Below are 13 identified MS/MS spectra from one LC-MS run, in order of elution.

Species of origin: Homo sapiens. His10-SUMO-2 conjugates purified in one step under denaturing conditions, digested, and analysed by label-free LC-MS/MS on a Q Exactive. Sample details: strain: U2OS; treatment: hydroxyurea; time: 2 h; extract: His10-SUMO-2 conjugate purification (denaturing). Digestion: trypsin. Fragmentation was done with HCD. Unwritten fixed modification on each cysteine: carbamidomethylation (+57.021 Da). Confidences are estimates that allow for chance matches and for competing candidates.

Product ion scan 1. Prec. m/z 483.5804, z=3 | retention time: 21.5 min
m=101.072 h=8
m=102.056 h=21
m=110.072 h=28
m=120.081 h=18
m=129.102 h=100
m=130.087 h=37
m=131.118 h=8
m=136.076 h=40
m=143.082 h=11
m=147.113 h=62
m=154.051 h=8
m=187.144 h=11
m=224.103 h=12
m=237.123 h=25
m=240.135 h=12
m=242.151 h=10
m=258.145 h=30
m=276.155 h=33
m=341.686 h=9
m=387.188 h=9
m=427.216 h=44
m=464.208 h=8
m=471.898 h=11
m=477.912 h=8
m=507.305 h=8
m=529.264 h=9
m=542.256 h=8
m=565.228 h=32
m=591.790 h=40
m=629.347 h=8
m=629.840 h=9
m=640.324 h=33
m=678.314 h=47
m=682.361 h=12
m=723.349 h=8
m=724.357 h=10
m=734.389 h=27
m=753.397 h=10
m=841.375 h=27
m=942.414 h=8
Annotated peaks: imm. Q 101.07 | imm. E 102.06 | imm. H 110.07 | y1-H2O 129.10 | y1-NH3 130.09 | imm. Y 136.08 | y1 147.11 | int(LQ) 242.15 | y2-H2O 258.15 | y2 276.16 | y3-H2O 387.19 | b4 507.31 | y4 565.23 | y5 678.31 | b6-H2O 753.40 | y6 841.38 | y7 942.41
Candidates, best first:
* KLQHTYLCEEK, firm, 99%

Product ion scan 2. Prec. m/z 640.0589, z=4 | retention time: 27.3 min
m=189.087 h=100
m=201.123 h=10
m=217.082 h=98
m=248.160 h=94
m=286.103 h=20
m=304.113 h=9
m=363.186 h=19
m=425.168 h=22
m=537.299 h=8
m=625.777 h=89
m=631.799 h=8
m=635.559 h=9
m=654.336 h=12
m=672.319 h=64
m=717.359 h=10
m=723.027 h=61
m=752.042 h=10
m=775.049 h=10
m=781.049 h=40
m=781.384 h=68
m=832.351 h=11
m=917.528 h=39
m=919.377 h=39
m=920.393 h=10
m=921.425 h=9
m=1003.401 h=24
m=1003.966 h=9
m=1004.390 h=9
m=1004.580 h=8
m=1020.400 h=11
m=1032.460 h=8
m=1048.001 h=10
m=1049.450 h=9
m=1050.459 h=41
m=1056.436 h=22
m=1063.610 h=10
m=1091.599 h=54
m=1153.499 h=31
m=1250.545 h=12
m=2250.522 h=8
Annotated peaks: a2 189.09 | b2 217.08 | y2 248.16 | b3-H2O 286.10 | b3 304.11 | y3 363.19 | int(PPDD) 425.17 | y11^2 625.78 | parent-H2O^4 635.56 | b13^2 654.34 | y6 672.32 | y20^3 723.03 | y21^3 752.04 | y22^3 781.05 | y22^3 isotope 781.38 | y7 832.35 | y8 919.38 | y9 1056.44 | y10 1153.50 | y11 1250.55
Candidates, best first:
* SESSPIVRHAATAPPHSCPPDDTK, good, 90%

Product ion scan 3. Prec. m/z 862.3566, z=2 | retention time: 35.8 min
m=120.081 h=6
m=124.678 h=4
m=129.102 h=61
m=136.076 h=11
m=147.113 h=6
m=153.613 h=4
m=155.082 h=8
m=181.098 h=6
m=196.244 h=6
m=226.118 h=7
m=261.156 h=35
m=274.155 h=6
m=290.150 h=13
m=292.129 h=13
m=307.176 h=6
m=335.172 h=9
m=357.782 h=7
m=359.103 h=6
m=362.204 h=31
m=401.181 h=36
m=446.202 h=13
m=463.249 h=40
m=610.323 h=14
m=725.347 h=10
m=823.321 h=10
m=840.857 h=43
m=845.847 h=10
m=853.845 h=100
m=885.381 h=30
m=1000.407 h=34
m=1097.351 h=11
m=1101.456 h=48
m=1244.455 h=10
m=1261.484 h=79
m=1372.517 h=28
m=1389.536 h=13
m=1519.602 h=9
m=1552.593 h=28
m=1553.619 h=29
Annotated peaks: imm. F 120.08 | y1-H2O 129.10 | imm. Y 136.08 | y1 147.11 | y2 261.16 | int(YQ) 292.13 | a2 307.18 | b2 335.17 | y3 362.20 | b3-NH3 446.20 | y4 463.25 | y5 610.32 | y6 725.35 | parent-NH3^2 853.85 | y7 885.38 | y8 1000.41 | y9 1101.46 | y11-NH3 1372.52 | y11 1389.54 | y12 1552.59
Candidates, best first:
* (+43.01)-KYQCTDCDFTTNK, firm, 99%

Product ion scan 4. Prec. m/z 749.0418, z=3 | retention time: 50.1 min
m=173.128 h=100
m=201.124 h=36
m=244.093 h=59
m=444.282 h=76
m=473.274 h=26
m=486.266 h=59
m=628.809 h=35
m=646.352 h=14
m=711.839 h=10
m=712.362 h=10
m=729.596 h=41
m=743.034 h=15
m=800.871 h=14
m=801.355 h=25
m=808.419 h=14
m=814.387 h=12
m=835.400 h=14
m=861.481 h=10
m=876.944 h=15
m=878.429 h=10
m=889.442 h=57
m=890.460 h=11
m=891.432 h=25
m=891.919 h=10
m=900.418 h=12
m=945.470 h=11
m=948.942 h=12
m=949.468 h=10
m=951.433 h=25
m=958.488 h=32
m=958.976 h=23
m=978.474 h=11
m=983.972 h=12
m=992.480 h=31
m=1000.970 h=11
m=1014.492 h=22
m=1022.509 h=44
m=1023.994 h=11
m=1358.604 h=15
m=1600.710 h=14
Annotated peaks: a2 173.13 | b2 201.12 | int(DQ) 244.09 | y4 444.28 | b10^2 628.81 | y6 646.35 | parent-NH3^3 743.03 | b14^2 835.40 | y8 889.44 | b15-H2O^2 891.92 | y16-NH3^2 949.47 | b17-H2O^2 983.97 | b8 1014.49 | y17^2 1022.51
Candidates, best first:
* TVEYHRLDQNVNEAMPSLK as its M+1 isotope, good, 90%

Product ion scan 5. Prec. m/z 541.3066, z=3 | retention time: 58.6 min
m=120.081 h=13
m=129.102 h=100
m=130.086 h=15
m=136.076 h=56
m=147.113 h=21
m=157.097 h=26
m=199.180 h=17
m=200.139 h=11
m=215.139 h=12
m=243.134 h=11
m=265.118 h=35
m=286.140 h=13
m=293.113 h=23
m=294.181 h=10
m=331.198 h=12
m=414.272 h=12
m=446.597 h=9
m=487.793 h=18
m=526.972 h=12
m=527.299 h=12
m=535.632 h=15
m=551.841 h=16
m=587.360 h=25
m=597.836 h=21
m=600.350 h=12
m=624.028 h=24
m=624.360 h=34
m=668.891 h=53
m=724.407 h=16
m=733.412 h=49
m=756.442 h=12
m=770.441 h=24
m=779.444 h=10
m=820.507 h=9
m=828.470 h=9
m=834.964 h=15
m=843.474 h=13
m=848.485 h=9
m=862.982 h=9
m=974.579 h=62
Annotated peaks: imm. F 120.08 | a1 129.10 | y1-NH3 130.09 | imm. Y 136.08 | y1 147.11 | b1 157.10 | int(AK) 200.14 | int(EY-CO) 265.12 | b2 286.14 | int(EY) 293.11 | y2 294.18 | y8^2 487.79 | parent-NH3^3 535.63 | y9^2 551.84 | y10^2 587.36 | y11^2 668.89 | y12-H2O^2 724.41 | y12^2 733.41 | y8 974.58
Candidates, best first:
* (+43.01)-IEYAKPTRLNVFK, firm, 99%

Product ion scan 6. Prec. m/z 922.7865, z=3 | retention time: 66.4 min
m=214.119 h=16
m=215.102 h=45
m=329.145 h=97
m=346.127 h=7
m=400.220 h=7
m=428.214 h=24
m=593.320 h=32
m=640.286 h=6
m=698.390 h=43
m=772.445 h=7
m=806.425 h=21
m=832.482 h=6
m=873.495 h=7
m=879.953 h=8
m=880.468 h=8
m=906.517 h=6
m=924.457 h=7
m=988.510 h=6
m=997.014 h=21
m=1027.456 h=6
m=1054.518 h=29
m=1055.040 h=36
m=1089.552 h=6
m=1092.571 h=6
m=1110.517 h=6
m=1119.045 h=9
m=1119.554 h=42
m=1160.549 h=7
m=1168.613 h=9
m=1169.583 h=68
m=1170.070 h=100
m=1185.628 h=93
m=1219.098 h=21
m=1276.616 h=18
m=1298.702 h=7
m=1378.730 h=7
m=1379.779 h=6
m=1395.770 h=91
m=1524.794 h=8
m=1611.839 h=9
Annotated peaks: int(VN) 214.12 | b2 215.10 | b3 329.15 | int(TED) 346.13 | a4 400.22 | b4 428.21 | y10^2 593.32 | b6-H2O 640.29 | y12^2 698.39 | y6 772.45 | y14^2 806.43 | y7 873.50 | y15^2 879.95 | y17-NH3^2 988.51 | y17^2 997.01 | y18^2 1054.52 | y19-NH3^2 1110.52 | y19^2 1119.05 | y19^2 isotope 1119.55 | y20-H2O^2 1160.55 | y10-NH3 1168.61 | y20^2 1169.58 | y10 1185.63 | y21^2 1219.10 | y11 1298.70 | y12-NH3 1378.73 | y12 1395.77 | y13 1524.79 | y14 1611.84
Candidates, best first:
* DVNVTEDFSFSEPLPNTTNQQRVK as its M+1 isotope, good, 90%

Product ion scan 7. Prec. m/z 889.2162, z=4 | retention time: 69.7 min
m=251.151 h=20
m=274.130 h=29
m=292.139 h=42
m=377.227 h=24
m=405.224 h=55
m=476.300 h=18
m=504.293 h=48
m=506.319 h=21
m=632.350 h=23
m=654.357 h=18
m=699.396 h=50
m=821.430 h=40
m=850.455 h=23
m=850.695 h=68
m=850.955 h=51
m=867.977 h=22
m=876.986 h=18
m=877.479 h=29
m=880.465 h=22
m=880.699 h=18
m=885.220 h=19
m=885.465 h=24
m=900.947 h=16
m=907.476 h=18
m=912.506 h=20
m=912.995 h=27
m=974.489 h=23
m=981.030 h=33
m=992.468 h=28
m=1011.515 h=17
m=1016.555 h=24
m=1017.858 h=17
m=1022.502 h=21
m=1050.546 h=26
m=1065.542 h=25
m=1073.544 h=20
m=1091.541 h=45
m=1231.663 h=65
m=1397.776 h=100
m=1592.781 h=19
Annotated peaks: int(HL) 251.15 | b3-H2O 274.13 | b3 292.14 | y7-NH3^2 377.23 | b4 405.22 | a5 476.30 | b5 504.29 | y9^2 506.32 | b6 632.35 | y19^3 654.36 | y13^2 699.40 | y23^3 821.43 | y17-H2O^2 867.98 | y17^2 876.99 | b17^2 900.95 | y18^2 912.51 | y28^3 974.49 | y19^2 981.03 | b10 992.47 | y20^2 1016.56 | b11-H2O 1073.54 | b11 1091.54 | y23^2 1231.66 | y13 1397.78 | b15 1592.78
Candidates, best first:
* GPHLVQSDGTVPFWAHAGNAIPSSDQIRVAPSLK as its M+1 isotope, good, 90%

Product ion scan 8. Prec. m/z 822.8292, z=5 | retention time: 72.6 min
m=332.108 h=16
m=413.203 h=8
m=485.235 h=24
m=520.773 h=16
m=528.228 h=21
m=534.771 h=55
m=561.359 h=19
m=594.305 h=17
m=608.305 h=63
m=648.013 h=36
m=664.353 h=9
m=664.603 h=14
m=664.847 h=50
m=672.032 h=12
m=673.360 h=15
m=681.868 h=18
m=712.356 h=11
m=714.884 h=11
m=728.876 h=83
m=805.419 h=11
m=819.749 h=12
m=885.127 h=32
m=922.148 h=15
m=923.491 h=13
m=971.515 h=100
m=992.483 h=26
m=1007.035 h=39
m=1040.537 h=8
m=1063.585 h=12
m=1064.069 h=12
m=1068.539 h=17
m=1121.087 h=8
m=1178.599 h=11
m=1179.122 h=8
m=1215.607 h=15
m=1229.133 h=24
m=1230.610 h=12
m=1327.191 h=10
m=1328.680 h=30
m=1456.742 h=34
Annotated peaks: int(TDD) 332.11 | int(PVTD) 413.20 | b9^2 485.24 | int(PVTDD) 528.23 | b10^2 534.77 | y5 561.36 | b11^2 608.31 | y17^3 648.01 | b12^2 664.85 | b13^2 728.88 | y22^3 819.75 | y24^3 885.13 | y17^2 971.52 | b18^2 992.48 | y18^2 1007.04 | b19-NH3^2 1040.54 | y19^2 1063.59 | b10 1068.54 | y20^2 1121.09 | y21^2 1178.60 | b11 1215.61 | y22^2 1229.13 | y24^2 1327.19 | b12 1328.68 | b13 1456.74
Candidates, best first:
* AAANHRYANVFLQPVTDDIAPGYHSIVQRPMDLSTIK as its M+1 isotope, good, 90%

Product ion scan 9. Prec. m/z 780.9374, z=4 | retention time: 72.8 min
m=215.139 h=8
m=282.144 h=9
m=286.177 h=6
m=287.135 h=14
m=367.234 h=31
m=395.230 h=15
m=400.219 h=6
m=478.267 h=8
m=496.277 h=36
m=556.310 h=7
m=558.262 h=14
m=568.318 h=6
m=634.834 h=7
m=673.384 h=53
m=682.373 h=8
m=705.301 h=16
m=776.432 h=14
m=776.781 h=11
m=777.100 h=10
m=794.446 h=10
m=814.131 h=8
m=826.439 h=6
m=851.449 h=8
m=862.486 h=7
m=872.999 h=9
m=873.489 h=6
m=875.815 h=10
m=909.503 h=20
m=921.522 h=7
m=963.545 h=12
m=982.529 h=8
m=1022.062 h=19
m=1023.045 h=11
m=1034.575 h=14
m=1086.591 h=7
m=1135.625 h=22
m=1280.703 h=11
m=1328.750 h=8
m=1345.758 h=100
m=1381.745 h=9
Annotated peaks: int(IT) 215.14 | b3 282.14 | int(AIT) 286.18 | int(TGQ) 287.14 | a4 367.23 | b4 395.23 | int(ITGQ) 400.22 | b5-H2O 478.27 | b5 496.28 | y10^2 568.32 | y12^2 673.38 | y22^3 776.43 | b8 794.45 | y23^3 814.13 | b9 851.45 | y7 862.49 | y25^3 875.82 | y17^2 909.50 | y8 963.55 | y19^2 1022.06 | y9 1034.58 | y10 1135.63 | y12-NH3 1328.75 | y12 1345.76
Candidates, best first:
* (-17.03)-QVAITGQLGVKPQTGNSIPLTATNFRIQGK, good, 90%

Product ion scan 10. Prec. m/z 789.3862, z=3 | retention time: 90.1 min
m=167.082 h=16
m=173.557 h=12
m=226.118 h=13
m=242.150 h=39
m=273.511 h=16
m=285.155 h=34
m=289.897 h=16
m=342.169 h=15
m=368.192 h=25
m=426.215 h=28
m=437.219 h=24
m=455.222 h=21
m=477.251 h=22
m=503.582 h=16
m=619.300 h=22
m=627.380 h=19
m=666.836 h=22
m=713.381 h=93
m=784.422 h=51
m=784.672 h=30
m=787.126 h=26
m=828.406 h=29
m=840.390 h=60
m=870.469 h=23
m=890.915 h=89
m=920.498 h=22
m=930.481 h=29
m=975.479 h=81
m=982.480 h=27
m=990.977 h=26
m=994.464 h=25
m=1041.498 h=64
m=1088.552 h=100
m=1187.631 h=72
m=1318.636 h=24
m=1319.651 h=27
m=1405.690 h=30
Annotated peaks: b2 285.16 | b3-H2O 368.19 | b4-H2O 455.22 | y4 477.25 | y6 713.38 | y7 828.41 | y14^2 840.39 | y15^2 890.92 | y8 975.48 | y17^2 990.98 | y18^2 1041.50 | y9 1088.55 | y10 1187.63 | y12 1405.69
Candidates, best first:
* (+43.01)-LQTSLTCNSMVLFDHVGCLK, firm, 99%

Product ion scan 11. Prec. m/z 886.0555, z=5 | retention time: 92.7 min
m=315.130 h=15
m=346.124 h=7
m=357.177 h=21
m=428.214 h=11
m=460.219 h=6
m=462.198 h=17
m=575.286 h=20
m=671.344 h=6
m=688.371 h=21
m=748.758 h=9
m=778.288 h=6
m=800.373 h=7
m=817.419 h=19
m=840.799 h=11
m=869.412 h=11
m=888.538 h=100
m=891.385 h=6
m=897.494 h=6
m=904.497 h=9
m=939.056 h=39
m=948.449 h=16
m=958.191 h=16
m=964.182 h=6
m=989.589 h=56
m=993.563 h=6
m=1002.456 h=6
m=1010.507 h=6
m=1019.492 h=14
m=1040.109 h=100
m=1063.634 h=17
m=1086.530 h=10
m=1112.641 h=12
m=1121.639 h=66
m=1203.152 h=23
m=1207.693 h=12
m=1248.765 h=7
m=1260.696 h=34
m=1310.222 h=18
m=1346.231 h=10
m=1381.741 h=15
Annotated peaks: int(NEA) 315.13 | int(TED) 346.12 | b3 357.18 | b4 428.21 | int(NEAF) 462.20 | b5 575.29 | b6-NH3 671.34 | b6 688.37 | b7-NH3 800.37 | b7 817.42 | y22^3 840.80 | y16^2 888.54 | y24^3 897.49 | y17^2 939.06 | b8 948.45 | y18^2 989.59 | b9-NH3 1002.46 | b9 1019.49 | y19^2 1040.11 | y9 1063.63 | y20-H2O^2 1112.64 | y20^2 1121.64 | y21^2 1203.15 | y11 1248.77 | y22^2 1260.70 | y23^2 1310.22
Candidates, best first:
* INEAFIEMATTEDAQAAVDYYTTTPALVFGKPVRVHLSQK as its M+1 isotope, good, 85%

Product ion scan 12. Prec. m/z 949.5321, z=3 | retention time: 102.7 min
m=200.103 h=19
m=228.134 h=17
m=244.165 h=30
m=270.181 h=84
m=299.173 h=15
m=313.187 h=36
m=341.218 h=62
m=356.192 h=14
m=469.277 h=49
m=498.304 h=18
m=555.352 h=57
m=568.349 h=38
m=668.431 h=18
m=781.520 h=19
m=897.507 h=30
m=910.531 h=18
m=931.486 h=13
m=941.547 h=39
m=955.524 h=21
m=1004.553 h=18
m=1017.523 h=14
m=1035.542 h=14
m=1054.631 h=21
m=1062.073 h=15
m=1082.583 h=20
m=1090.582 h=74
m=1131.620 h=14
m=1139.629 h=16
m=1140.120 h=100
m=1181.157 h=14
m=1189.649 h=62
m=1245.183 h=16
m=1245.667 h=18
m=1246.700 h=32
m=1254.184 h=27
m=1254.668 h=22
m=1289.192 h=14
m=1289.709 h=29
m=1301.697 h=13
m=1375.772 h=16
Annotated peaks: int(AQ) 200.10 | int(QV) 228.13 | b2 270.18 | int(AQV) 299.17 | int(LAQ) 313.19 | b3 341.22 | b4 469.28 | y4 498.30 | b5 568.35 | y16^2 897.51 | y8 910.53 | y18^2 1004.55 | b10-H2O 1035.54 | y19^2 1062.07 | y20^2 1090.58 | y21^2 1140.12 | y22^2 1189.65 | y24^2 1289.19
Candidates, best first:
* (+43.01)-ILAQVVGDVDTSLPRTLDELGIHLTK, good, 90%

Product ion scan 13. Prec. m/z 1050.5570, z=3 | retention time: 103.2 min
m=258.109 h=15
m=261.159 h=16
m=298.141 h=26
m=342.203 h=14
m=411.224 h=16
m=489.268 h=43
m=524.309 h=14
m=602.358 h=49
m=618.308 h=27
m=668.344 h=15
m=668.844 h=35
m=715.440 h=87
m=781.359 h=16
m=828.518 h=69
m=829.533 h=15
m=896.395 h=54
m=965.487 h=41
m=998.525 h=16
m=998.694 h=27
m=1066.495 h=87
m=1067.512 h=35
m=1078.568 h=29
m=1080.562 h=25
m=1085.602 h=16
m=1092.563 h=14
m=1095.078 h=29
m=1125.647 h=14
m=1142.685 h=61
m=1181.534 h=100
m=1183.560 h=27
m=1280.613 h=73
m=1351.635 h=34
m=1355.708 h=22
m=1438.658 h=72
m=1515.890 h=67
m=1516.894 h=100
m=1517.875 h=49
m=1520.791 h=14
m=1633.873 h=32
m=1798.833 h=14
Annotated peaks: b2 261.16 | int(PEA) 298.14 | int(LEV) 342.20 | int(LPEA) 411.22 | y5 489.27 | int(PEAII) 524.31 | b5 602.36 | y6 618.31 | b6 715.44 | y7 781.36 | b7 828.52 | y8 896.40 | y10 1066.50 | b10 1125.65 | y11 1181.53 | y12 1280.61 | y13 1351.64 | y14 1438.66 | y17 1798.83
Candidates, best first:
* FILEVLLPEAIICSISAVDGLDYEAAEAK, good, 90%